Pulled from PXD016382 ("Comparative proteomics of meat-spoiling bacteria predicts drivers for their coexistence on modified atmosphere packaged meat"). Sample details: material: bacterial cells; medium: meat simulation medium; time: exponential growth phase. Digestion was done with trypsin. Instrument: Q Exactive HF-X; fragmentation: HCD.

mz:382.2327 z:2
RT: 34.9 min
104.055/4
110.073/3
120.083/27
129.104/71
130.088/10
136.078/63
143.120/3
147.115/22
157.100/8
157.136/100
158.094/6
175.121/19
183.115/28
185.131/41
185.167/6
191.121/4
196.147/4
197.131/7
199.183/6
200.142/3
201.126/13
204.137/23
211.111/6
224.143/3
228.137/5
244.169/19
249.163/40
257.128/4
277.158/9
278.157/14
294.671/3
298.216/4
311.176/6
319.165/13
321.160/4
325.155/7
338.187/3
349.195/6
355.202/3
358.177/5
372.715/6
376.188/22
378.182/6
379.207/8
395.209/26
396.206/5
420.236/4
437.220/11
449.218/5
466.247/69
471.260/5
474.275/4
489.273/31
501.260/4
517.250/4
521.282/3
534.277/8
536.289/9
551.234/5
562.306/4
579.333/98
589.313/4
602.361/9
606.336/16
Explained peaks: {"157.136": "a2+", "579.333": "y5+", "466.247": "y4+", "136.078": "immonium Y", "185.131": "b2+", "395.209": "y3+", "175.121": "y1+", "158.094": "y1-NH3+", "378.182": "y3-NH3+", "449.218": "y4-NH3+", "298.216": "b3+", "321.160": "y2-NH3+", "562.306": "y5-NH3+", "338.187": "y2+"}
Proposed peptides:
1) AIIAGYR | almost certain
PTMs: none; Explained intensity: 45%; Cleavages seen: 5 of 6; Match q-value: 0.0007; Protein match: DNA mismatch repair protein MutL (mutL, A0AAW8R8T0); Species: Carnobacterium divergens; Observed mass: 762.451 Da; Residues whose order the peaks leave open: A1-I2